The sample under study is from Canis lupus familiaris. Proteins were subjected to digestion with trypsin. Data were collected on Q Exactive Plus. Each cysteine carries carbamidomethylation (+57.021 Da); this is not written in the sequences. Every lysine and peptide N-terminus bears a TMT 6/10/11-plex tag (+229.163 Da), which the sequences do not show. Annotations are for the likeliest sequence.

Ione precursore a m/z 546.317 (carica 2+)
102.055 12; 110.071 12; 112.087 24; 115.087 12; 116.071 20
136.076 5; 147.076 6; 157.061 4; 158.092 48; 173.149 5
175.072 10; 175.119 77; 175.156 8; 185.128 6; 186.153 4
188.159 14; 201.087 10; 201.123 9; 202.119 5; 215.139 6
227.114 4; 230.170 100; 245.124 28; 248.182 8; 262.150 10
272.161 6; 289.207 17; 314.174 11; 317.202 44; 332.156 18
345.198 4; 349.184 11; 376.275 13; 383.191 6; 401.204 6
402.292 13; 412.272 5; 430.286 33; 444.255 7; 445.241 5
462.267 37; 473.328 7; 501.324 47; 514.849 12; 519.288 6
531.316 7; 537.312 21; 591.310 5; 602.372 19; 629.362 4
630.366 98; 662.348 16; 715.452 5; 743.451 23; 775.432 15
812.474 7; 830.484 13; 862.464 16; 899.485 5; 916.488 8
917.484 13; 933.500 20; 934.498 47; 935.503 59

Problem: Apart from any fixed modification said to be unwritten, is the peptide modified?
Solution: No reportable modification.

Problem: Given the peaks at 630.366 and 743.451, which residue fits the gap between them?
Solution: The observed gap, 113.085, agrees with the residue mass of leucine or isoleucine (L/I), 113.084.

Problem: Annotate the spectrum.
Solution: Imm-E = 102.055, Imm-R-NH3 = 112.087, int(SS-CO) = 147.076, int(SS-H2O) = 157.061, y1-NH3 = 158.092, int(SS) = 175.072, y1 = 175.119, int(LA) = 185.128, int(AE) = 201.087, int(LS) = 201.123, intact tag = 230.170, y2-NH3 = 245.124, y2 = 262.150, a1 = 289.207, b1 = 317.202, y3-NH3 = 332.156, y3 = 349.184, int(AELS) = 401.204, a2 = 402.292, b2-H2O = 412.272, b2 = 430.286, y4-H2O = 444.255, y4-NH3 = 445.241, y4 = 462.267, a3 = 473.328, b3 = 501.324, p-H2O^2 = 537.312, y5 = 591.310, a4 = 602.372, b4 = 630.366, y6 = 662.348, a5 = 715.452, b5 = 743.451, y7 = 775.432, b6-H2O = 812.474, b6 = 830.484

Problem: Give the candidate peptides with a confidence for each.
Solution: SLAELSSR
How sure: near certain, 99%
Alternative assignments: none

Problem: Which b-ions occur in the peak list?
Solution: b1, b2, b3, b4, b5 and b6.

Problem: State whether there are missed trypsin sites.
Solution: Count: 0.

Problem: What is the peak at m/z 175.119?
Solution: Ion: y1. m/z: 175.119. Corresponds to the last residue (R), charge 1+.